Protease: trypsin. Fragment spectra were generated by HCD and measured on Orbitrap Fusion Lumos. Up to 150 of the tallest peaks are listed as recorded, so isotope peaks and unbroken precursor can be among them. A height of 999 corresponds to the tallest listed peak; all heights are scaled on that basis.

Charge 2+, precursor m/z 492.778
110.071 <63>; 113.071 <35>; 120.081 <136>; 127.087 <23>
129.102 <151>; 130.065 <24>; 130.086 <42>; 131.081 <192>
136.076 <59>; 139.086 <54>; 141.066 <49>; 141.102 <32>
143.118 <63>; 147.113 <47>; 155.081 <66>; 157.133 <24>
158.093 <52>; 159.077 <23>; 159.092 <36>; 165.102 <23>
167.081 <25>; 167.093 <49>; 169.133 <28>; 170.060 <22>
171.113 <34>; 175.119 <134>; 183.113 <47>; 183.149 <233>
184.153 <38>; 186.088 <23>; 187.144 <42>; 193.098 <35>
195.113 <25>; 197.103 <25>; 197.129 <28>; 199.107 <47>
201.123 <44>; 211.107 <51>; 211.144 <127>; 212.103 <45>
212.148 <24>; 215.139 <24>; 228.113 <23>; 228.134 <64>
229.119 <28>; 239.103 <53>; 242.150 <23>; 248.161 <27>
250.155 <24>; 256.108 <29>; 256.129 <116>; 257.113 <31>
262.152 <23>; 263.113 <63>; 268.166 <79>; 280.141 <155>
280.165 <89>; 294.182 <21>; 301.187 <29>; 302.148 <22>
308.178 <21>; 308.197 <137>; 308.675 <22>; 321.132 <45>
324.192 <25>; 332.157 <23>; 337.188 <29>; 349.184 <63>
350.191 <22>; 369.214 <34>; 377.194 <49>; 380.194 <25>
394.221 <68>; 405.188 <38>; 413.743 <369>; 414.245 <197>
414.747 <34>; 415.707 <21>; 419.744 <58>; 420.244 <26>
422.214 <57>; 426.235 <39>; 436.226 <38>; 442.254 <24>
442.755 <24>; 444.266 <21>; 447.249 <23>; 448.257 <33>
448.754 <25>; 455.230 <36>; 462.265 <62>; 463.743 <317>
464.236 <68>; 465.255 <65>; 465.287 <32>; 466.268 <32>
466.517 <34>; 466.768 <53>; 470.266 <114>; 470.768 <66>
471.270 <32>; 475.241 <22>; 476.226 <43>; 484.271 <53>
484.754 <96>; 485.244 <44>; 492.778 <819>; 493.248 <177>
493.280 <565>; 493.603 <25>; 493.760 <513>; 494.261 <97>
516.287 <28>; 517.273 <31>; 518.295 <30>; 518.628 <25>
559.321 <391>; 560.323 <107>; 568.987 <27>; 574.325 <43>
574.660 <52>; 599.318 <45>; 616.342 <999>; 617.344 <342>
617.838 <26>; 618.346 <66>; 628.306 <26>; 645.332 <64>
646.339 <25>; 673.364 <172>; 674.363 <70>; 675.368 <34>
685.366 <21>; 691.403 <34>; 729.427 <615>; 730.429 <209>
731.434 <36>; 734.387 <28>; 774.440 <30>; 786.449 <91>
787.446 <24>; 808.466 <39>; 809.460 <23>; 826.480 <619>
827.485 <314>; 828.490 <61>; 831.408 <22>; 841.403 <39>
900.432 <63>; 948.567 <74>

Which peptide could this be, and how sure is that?
1. [Carbamidomethyl]-TPLGPLSSR	0.85
2. none of these	0.15

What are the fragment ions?
- y1 +R, 175.119
- y2 +S, 262.152
- y3 +S, 349.184
- y4 +L, 462.265
- y5 +P, 559.321
- y5++, 280.165
- y6 +G, 616.342
- y6++, 308.675
- y7 +L, 729.427
- y8 +P, 826.480
- y8++, 413.743
- b1 +[Carbamidomethyl]-T, 159.077
- b2 +P, 256.129
- b3 +L, 369.214
- b4 +G, 426.235
- y1-NH3, 158.093
- y3-NH3, 332.157
- y6-NH3, 599.318
- y8-H2O, 808.466
- a1, 131.081
- a2, 228.134
- prec++, 492.778
- int GP-CO, 127.087
- int LG-CO, 143.118
- int GP, 155.081
- int LG, 171.113
- int LS-H2O, 183.113
- int PL-CO, 183.149
- int LS, 201.123
- int PL, 211.144
- int PLG, 268.166
- int PL-CO 13C, 184.153
- int PL 13C, 212.148
- y3 13C, 350.191
- y8++ 13C, 414.245
- y8++ 13C2, 414.747
- prec++ 13C, 493.280
- y5 13C, 560.323
- y6 13C, 617.344
- y6 13C2, 618.346
- y7 13C, 730.429
- y7 13C2, 731.434
- y8 13C, 827.485
- y8 13C2, 828.490

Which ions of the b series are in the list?
b1, b2, b3 and b4.

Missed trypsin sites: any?
There are none.

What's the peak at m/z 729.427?
What appears at m/z 729.427 is y7, namely the last 7 residues (LGPLSSR), charge 1+.